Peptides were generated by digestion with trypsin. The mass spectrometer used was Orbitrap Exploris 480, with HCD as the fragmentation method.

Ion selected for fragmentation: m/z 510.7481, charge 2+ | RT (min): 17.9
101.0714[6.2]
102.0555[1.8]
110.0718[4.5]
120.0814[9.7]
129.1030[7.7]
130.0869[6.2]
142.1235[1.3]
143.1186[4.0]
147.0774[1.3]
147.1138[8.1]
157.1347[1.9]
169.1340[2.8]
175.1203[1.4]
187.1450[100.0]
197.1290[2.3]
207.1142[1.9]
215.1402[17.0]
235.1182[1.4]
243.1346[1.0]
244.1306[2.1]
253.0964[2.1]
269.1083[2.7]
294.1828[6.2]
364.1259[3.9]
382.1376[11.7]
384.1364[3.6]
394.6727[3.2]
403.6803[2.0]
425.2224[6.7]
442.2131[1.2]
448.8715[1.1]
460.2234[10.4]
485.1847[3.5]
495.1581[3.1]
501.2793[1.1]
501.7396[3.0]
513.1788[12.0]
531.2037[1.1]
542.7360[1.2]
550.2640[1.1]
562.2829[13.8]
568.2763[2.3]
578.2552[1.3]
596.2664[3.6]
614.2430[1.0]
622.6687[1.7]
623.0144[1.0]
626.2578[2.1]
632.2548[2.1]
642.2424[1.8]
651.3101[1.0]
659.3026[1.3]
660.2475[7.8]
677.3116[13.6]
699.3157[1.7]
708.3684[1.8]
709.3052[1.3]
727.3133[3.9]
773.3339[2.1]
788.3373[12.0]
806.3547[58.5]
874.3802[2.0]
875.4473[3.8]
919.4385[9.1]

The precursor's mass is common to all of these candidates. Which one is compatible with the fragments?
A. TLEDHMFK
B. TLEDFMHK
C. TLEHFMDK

TLEDHMFK, candidate A.

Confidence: 99%
Peak identities:
- 102.0555: immonium E
- 110.0718: immonium H
- 120.0814: immonium F
- 129.1030: y(1)-18
- 130.0869: y(1)-17
- 147.1138: y(1)
- 187.1450: a(2)
- 197.1290: b(2)-18
- 215.1402: b(2)
- 243.1346: LE internal
- 253.0964: DH internal
- 269.1083: HM internal
- 294.1828: y(2)
- 364.1259: EDH-18 internal
- 382.1376: EDH internal
- 384.1364: DHM internal
- 394.6727: y(6)-18(2+)
- 403.6803: y(6)(2+)
- 425.2224: y(3)
- 460.2234: y(7)(2+)
- 501.7396: prec-18(2+)
- 513.1788: EDHM internal
- 531.2037: DHMF internal
- 562.2829: y(4)
- 568.2763: a(5)
- 578.2552: b(5)-18
- 596.2664: b(5)
- 659.3026: y(5)-18
- 677.3116: y(5)
- 699.3157: a(6)
- 709.3052: b(6)-18
- 727.3133: b(6)
- 788.3373: y(6)-18
- 806.3547: y(6)
- 874.3802: b(7)
- 919.4385: y(7)